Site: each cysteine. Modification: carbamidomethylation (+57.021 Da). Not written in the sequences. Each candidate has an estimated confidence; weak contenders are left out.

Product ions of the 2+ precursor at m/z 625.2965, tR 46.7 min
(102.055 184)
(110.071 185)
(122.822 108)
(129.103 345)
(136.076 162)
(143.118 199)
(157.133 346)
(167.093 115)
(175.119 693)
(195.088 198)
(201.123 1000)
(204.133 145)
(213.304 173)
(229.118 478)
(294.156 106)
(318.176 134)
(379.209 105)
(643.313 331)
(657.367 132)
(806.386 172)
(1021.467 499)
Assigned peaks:
ion	m/z
a2	201.123
y1	175.119
y9	1021.467
b2	229.118
y5	643.313
immonium E	102.055
y6	806.386
immonium Y	136.076
Ranked matches:
1. VEGGTYGTFYR	probable
Mods: none; Theoretical neutral mass: 1248.5775 Da; Precursor mass error: +0.8 ppm; Explained intensity: 61%; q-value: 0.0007; Observed mass: 1248.578 Da; Residues whose order the peaks leave open: V1-E2, G3-T5, G7-Y10

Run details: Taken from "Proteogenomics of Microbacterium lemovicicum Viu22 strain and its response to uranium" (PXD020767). Sample source (organism): Microbacterium sp. LEw-1055. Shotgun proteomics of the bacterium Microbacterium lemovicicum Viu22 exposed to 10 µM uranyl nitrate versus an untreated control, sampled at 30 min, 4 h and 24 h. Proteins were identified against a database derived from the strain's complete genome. Conditions of this sample: strain: Viu22. enzyme=trypsin. Tandem mass spectra were obtained on Q Exactive HF.